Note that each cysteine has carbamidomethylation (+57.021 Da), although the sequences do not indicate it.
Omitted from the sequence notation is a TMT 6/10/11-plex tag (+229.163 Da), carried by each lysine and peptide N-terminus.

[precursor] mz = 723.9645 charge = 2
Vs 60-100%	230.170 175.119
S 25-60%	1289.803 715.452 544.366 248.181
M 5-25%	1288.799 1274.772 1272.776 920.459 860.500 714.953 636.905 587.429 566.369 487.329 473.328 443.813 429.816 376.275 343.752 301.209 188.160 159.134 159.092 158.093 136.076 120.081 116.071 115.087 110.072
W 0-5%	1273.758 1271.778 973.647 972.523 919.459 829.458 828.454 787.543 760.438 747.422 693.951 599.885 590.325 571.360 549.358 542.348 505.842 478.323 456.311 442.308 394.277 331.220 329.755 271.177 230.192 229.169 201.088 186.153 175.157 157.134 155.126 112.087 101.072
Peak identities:
175.119 y1
747.422 y6
860.500 y7
587.429 b1
787.543 b3
443.813 b4++
973.647 b5
487.329 b5++
636.905 b7++
158.093 y1-NH3
271.177 y2-NH3
478.323 b5-H2O++
571.360 b6-H2O++
714.953 prec-H2O++
715.452 prec-NH3++
112.087 imm R-NH3
159.092 imm W
230.170 tag ion
Match: KISVSWLR
Confidence: confident
Modified residues: only the fixed ones | Chemical formula: C62[13C]8H117N15[15N]2O15 | Mass error: +1.4 ppm | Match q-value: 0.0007 | From protein: Ig-like domain-containing protein (A0ABI7Y275) | Protein positions: 121-128 | Species: Felis catus | Observed mass: 1445.914 Da | Order not fixed by the main ion series: W6-L7

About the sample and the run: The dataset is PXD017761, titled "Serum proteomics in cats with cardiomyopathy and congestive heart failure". Sample origin: Felis catus. The study looks for serum protein biomarkers of feline primary cardiomyopathy with congestive heart failure. Serum from cats with cardiomyopathy and congestive heart failure, cats with asymptomatic cardiomyopathy and healthy cats was compared by TMT-based quantitative proteomics. Each run is a TMT sixplex pool of five samples plus a pooled internal standard. The sample: material: serum. Proteolysis was carried out with trypsin. Mass spectrometer used: Q Exactive.